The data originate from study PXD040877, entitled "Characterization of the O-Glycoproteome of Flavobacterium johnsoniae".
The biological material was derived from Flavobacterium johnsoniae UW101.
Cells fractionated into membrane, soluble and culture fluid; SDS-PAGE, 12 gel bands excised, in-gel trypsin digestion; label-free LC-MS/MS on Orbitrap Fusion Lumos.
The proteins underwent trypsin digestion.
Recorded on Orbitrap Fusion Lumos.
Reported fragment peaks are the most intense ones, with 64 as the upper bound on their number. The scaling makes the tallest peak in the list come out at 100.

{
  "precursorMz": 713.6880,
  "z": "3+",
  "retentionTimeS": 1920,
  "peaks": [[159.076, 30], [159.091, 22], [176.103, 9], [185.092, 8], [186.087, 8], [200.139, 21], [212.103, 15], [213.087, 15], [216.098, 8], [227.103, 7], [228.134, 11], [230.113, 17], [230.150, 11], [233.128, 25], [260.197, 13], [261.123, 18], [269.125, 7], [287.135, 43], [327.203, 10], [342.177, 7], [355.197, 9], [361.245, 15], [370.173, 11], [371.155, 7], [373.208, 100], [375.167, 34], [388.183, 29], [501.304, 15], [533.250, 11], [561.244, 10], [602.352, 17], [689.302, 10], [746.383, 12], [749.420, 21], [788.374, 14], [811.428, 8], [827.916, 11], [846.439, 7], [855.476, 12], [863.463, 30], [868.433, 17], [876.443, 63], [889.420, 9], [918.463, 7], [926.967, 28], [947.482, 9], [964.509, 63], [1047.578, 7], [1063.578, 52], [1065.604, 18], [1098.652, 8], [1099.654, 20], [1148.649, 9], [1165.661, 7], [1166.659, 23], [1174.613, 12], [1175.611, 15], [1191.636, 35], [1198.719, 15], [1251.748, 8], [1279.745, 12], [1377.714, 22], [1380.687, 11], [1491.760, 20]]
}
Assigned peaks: 159.076 b2 | 159.091 imm. W | 186.087 internal GQ | 212.103 internal QT-H2O | 216.098 internal TN | 227.103 internal PE | 230.113 internal QT | 230.150 internal TK | 233.128 internal PY-CO | 261.123 internal PY | 269.125 b3-H2O | 287.135 b3 | 355.197 y3-H2O | 370.173 b4-H2O | 371.155 b4-NH3 | 373.208 y3 | 375.167 internal PYN | 388.183 b4 | 501.304 y4 | 561.244 internal PYNW | 602.352 y5 | 689.302 internal PYNWQ | 746.383 y12(2+) | 749.420 y6 | 788.374 internal PYNWQV | 827.916 y13(2+) | 846.439 y7-NH3 | 863.463 y7 | 876.443 y14(2+) | 926.967 y15(2+) | 947.482 y8-NH3 | 964.509 y8 | 1063.578 y9 | 1174.613 y10-NH3 | 1175.611 y10-NH3+i | 1191.636 y10 | 1377.714 y11 | 1491.760 y12
Candidates:
#1 TGQTPYNWQVTNFTKPEK, 99%
Molecular formula: C97H143N25O30 | Precursor mass error: -0.5 ppm | Cleavages seen: 14 of 17 | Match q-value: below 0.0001 | From protein: Candidate alpha-glycosidase Glycoside hydrolase family 13 (Fjoh_1408, A5FK34) | Organism: Flavobacterium johnsoniae | Precursor neutral mass: 2138.042 Da
Probable co-eluting peptide: NLVLEREPITLK (2+), giving 228.134 b2 | 260.197 y2 | 327.203 b3 | 361.245 y3 | 1098.652 y9 | 1165.661 b10